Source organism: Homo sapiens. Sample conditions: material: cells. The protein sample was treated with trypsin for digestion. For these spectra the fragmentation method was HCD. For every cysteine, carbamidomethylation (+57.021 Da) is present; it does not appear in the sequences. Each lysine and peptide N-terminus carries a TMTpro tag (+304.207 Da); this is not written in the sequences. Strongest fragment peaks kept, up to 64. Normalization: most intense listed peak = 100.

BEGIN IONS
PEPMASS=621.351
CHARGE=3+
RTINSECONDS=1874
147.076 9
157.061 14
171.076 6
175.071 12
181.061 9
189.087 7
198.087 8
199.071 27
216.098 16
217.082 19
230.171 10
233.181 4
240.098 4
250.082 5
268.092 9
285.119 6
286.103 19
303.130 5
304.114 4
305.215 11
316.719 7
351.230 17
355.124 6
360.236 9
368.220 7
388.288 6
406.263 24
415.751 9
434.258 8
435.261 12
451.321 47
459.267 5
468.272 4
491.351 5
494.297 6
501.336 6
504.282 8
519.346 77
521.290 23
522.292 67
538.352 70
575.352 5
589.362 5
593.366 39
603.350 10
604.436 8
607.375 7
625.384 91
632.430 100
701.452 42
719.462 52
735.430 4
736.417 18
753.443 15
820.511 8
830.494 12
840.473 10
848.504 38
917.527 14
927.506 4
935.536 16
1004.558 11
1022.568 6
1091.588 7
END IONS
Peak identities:
451.321 → y1 +K
538.352 → y2 +S
625.384 → y3 +S
753.443 → y4 +Q
840.473 → y5 +S
927.506 → y6 +S
406.263 → b1 +T
519.346 → b2 +L
632.430 → b3 +L
719.462 → b4 +S
848.504 → b5 +E
935.536 → b6 +S
1022.568 → b7 +S
607.375 → y3-H2O
735.430 → y4-H2O
736.417 → y4-NH3
368.220 → y4-H2O^2
501.336 → b2-H2O
701.452 → b4-H2O
830.494 → b5-H2O
917.527 → b6-H2O
1004.558 → b7-H2O
1091.588 → b8-H2O
491.351 → a2
604.436 → a3
820.511 → a5
147.076 → int SS-CO
157.061 → int SS-H2O
175.071 → int SS
189.087 → int SE-CO
198.087 → int SQ-H2O
199.071 → int SE-H2O
216.098 → int SQ
217.082 → int SE
285.119 → int SSQ-H2O
286.103 → int SES-H2O
303.130 → int SSQ
304.114 → int SES
305.215 → intact tag
Best match: TLLSESSSQSSK, 99%
Mods: only the fixed ones; Molecular formula: C66[13C]14H138N16[15N]4O29; Matched intensity: 74%; Backbone bonds with an ion: 11 of 11; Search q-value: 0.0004; Organism: Homo sapiens; Observed mass: 1861.031 Da